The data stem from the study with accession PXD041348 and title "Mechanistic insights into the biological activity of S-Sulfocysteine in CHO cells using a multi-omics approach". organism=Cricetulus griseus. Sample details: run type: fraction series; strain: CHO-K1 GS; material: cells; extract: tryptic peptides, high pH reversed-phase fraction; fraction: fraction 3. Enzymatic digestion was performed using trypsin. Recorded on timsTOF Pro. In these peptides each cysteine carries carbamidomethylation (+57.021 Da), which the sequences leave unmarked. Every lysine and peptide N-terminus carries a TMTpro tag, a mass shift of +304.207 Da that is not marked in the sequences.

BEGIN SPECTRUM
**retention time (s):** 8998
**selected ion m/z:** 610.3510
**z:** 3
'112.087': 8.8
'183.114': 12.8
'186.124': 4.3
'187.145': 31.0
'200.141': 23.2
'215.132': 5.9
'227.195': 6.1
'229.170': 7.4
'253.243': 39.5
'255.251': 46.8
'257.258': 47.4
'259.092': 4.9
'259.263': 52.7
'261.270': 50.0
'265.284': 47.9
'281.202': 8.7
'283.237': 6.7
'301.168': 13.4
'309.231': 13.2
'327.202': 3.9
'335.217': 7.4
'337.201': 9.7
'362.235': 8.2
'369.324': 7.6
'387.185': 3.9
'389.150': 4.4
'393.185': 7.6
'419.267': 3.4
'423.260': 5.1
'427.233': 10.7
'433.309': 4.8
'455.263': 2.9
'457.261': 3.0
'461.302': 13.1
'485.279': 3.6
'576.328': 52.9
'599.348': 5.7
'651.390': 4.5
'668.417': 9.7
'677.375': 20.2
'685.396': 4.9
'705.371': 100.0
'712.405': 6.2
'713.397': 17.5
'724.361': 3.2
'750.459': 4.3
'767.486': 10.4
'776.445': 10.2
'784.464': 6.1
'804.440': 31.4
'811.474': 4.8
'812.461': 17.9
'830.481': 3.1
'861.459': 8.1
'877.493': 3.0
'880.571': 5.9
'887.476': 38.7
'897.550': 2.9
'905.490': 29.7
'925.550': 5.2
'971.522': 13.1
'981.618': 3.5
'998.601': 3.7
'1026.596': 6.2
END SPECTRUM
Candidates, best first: {"GVDEVTIVNILT[-18.0106]NR": "toss-up", "GVDEVT[-18.0106]IVNILTNR": "long shot"}
Neutral mass: 1828.031 Da
Peak annotations for the first candidate:
- b4, 705.371
- b3, 576.328
- b6-H2O, 887.476
- b5, 804.440
- b6, 905.490
- a4, 677.375
- b2, 461.302
- a5, 776.445
- imm R-NH3, 112.087
- b1, 362.235
- y6, 712.405
- y7, 811.474
- a2, 433.309
- internal IVN, 327.202
- y4, 485.279
- a6, 877.493